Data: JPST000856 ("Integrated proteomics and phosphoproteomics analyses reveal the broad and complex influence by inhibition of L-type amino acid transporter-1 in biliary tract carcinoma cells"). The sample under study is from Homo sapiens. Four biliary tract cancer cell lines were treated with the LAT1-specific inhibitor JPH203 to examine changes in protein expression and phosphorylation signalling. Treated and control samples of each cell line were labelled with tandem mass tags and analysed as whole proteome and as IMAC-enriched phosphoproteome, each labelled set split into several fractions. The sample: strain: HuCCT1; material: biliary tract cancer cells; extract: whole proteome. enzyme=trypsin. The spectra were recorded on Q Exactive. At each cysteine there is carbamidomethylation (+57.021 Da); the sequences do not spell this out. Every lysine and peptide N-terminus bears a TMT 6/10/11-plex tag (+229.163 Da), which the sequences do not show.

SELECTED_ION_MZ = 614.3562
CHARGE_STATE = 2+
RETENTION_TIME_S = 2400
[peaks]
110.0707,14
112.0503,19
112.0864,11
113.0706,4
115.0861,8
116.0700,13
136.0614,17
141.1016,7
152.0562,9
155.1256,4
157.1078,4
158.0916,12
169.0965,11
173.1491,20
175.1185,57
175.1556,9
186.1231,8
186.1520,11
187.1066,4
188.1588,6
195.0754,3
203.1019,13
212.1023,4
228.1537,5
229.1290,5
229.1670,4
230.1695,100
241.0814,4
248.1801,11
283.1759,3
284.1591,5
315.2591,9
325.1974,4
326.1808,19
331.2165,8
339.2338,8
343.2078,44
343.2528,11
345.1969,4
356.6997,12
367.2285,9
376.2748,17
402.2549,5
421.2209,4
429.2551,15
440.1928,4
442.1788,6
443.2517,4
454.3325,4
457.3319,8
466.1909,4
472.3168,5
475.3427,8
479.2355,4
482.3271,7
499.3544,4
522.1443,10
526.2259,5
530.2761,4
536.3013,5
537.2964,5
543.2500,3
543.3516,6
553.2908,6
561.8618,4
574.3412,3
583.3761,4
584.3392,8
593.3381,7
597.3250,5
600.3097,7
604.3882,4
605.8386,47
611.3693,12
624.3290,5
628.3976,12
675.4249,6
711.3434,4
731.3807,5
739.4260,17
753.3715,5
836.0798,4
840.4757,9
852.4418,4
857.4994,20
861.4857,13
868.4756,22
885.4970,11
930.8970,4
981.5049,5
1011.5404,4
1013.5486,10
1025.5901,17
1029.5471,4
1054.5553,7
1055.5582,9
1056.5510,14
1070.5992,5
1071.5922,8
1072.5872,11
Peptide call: HGEAQ(deam)VK, about even, 55%; else IREQEPAR, less likely, 10%
Different peptides fit this precursor.
Explained peaks, taking the likeliest candidate: immonium H 110.0707 | whole tag 230.1695 | a1 339.2338 | b1 367.2285 | y1 376.2748 | y2-H2O 457.3319 | y2 475.3427 | b3 553.2908 | y3 604.3882 | p-NH3²⁺ 605.8386 | b4 624.3290 | y4 675.4249 | b5 753.3715 | b6 852.4418 | y6 861.4857